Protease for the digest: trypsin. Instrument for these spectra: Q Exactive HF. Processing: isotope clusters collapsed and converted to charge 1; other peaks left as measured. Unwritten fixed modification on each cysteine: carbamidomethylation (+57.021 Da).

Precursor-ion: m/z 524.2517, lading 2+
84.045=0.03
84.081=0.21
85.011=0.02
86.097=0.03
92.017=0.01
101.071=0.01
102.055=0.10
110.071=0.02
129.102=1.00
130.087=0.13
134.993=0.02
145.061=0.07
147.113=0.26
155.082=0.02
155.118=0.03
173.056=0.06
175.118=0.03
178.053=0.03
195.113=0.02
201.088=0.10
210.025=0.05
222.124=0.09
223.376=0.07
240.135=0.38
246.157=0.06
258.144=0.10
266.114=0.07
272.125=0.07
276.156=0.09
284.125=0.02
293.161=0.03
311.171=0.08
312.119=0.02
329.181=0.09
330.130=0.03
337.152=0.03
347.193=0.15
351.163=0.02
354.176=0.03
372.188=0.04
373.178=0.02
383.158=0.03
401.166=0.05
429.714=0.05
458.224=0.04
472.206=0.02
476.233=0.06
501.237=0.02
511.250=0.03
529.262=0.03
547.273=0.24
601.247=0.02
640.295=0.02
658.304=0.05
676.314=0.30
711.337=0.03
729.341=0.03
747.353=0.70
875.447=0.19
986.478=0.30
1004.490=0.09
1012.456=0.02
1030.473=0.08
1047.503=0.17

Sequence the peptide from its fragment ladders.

The 2+ precursor ion, m/z 524.2517, has neutral mass 1046.489 Da.

y fragments, read from the C-terminus, starting with one water and one proton (19.018):
y1 147.113: +128.095 = K
y2 276.156: +129.043 = E
y3 347.193: +71.037 = A
y4 476.233: +129.040 = E
y5 547.273: +71.040 = A
y6 676.314: +129.041 = E
y7 747.353: +71.039 = A
y8 875.447: +128.094 = K
Spacing between the final y ion and MH+: 172.05 = perhaps D + G (order unknown)

For the b series, read from the N-terminus and start from a proton (1.007):
b? 173.056: +172.049 = perhaps D + G (order unknown)
b? 372.188: +199.132 = perhaps A + K (order unknown)

Sequence with mass gaps: [172.049]KAEAEAEK.

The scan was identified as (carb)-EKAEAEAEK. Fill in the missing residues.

172.049: (carb)-E, 172.048 by calculation
Peptide mass: 1046.488 Da (calculated).

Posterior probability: 90%
Annotation: 84.045 is immonium E-H2O | 84.081 is immonium K-NH3 | 102.055 is immonium E | 129.102 is y1-H2O | 130.087 is y1-NH3 | 145.061 is a1 | 147.113 is y1 | 173.056 is b1 | 201.088 is int(AE) | 258.144 is y2-H2O | 272.125 is int(AEA) | 276.156 is y2 | 284.125 is b2-NH3 | 312.119 is int(EAE-H2O) | 329.181 is y3-H2O | 330.130 is int(EAE) | 347.193 is y3 | 351.163 is b6++ | 354.176 is b3-H2O | 372.188 is b3 | 401.166 is int(AEAE) | 429.714 is y8-NH3++ | 458.224 is y4-H2O | 476.233 is y4 | 529.262 is y5-H2O | 547.273 is y5 | 658.304 is y6-H2O | 676.314 is y6 | 729.341 is y7-H2O | 747.353 is y7 | 875.447 is y8 | 1047.503 is p